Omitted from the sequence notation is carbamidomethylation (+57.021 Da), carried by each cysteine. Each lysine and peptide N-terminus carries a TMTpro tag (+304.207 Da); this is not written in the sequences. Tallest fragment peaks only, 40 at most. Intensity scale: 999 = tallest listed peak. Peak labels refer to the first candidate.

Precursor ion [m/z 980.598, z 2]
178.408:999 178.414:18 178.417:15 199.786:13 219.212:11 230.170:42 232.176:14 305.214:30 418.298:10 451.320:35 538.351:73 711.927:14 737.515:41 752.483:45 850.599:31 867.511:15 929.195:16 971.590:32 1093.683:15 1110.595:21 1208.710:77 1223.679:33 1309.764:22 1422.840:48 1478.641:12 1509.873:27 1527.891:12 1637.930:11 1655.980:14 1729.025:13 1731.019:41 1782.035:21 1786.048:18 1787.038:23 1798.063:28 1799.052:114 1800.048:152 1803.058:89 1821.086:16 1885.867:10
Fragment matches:
1208.710,b5
538.351,y2
1422.840,b7
752.483,y4
737.515,b1
451.320,y1
1223.679,y8
971.590,precursor-H2O 2+
850.599,b2
305.214,whole tag
1509.873,b8
1309.764,b6
1110.595,y7
1093.683,b4
867.511,y5
711.927,b7 2+
Peptide matches:
  KLENDTISK - 0.99
Modifications: only the fixed ones | Chemical formula: C68[13C]21H153N15[15N]6O26 | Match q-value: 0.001 | Organism: Homo sapiens | Observed mass: 1959.181 Da | Residues the ladder does not order: E3-N4

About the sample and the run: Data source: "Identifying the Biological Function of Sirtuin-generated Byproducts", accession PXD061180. This sample is of Homo sapiens origin. Recorded for this sample: strain: HCT116; material: cell lysate; extract: soluble fraction after 48-58 °C heat gradient; multiplexed treatments: water control, O-acetyl-ADP-ribose, ADP-ribose, nicotinamide, NAD, AMP (1 mM each). The protein sample was treated with trypsin for digestion. Note that the data were acquired on Orbitrap Fusion Lumos with HCD fragmentation.